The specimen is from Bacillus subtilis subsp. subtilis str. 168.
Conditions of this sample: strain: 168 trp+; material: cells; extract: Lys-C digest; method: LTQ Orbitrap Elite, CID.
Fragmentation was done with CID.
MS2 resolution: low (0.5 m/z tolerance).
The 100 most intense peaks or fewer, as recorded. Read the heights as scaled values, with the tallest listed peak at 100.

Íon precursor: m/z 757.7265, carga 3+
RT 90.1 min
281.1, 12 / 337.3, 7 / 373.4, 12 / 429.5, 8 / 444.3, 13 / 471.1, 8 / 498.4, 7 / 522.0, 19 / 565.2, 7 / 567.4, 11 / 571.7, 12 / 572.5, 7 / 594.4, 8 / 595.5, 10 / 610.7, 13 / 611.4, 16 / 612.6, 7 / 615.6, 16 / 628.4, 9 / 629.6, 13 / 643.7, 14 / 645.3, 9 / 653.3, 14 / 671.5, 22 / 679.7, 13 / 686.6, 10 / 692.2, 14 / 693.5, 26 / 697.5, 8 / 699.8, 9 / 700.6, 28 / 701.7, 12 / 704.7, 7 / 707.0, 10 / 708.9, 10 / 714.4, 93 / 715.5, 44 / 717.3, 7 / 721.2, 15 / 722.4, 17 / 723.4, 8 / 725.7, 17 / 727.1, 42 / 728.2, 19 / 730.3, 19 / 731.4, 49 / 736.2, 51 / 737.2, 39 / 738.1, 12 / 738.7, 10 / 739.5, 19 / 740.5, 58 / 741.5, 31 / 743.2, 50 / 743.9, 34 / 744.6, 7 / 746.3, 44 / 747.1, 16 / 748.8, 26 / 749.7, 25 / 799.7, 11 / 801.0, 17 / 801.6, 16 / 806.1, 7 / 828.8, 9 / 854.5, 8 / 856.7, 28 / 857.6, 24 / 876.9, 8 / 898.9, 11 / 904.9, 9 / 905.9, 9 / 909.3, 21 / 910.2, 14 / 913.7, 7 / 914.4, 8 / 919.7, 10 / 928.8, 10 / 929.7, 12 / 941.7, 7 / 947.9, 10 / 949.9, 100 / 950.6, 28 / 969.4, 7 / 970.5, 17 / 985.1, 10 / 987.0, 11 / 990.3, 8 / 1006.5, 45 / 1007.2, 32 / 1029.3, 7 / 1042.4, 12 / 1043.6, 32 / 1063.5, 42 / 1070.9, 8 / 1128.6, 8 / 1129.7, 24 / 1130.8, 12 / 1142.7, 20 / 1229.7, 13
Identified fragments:
* 373.4 = y3 +LLK
* 700.6 = y6 +QQA
* 799.7 = y7 +V
* 856.7 = y8 +G
* 522.0 = y10^2 +GE
* 1129.7 = y11 +S
* 801.0 = y15^2
* 671.5 = b6
* 1043.6 = b9 +TRD
* 1142.7 = b10 +V
* 1229.7 = b11 +S
* 914.4 = b17^2
* 1063.5 = b20^2 +ALL
* 949.9 = y18^2 or b18^2
* 1006.5 = b19^2 or y19^2
* 701.7 = y6 iso1
* 1130.8 = y11 iso1
Proposed sequence: (carb)-SENPSITRDVSGEGVQQALLK (confidence 75%); alternatively something else (confidence 25%)
Neutral mass: 2270.158 Da